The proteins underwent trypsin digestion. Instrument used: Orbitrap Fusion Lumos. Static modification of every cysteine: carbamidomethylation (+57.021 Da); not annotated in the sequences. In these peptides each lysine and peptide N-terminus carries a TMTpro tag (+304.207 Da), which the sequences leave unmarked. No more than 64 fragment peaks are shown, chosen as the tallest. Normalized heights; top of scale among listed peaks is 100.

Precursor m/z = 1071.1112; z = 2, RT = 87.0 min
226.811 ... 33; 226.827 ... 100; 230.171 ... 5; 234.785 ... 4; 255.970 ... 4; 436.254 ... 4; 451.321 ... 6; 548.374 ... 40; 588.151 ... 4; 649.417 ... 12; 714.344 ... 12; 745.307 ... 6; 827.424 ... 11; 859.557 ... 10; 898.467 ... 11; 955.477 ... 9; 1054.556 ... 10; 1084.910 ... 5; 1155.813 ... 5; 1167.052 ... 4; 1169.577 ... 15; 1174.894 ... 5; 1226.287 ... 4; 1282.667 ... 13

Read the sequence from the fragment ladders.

Precursor at m/z 1071.1112 and 2+, hence neutral mass 2140.208 Da.

The y-ion series, read from the C-terminus, with a start of 19.018 (water plus a proton):
y1 451.321: +432.303 = K(+304.21)
y2 548.374: +97.053 = P
y3 649.417: +101.043 = T
y5 859.557: +210.140 = a gap, perhaps L/I + P
From: last y ion; to: whole peptide (MH+); difference: 1281.66 = a stretch of undetermined residues

With a proton (1.007) as the starting point, the b ladder from the N-terminus reads:
b1 436.254: +435.247 = M with the terminal +304.21
b3 714.344: +278.090 = a gap, perhaps D + Y, or F + M, or M + M(+15.99)
b4 827.424: +113.080 = L/I
b5 898.467: +71.043 = A
b6 955.477: +57.010 = G
b7 1054.556: +99.079 = V
b8 1169.577: +115.021 = D
b9 1282.667: +113.090 = L/I

These singly charged ions give only part of the sequence: M[278.090]LAGVDL[210.140]TPK. Each L may be isoleucine.

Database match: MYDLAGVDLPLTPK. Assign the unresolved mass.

278.090 = YD (calculated 278.090)
210.140 = PL (calculated 210.137)
Total: 2140.210 Da calculated, 2140.208 Da from the precursor.

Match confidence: 99%
Annotated peaks: 436.254 [b1], 451.321 [y1], 548.374 [y2], 649.417 [y3], 714.344 [b3], 827.424 [b4], 859.557 [y5], 898.467 [b5], 955.477 [b6], 1054.556 [b7], 1169.577 [b8], 1282.667 [b9]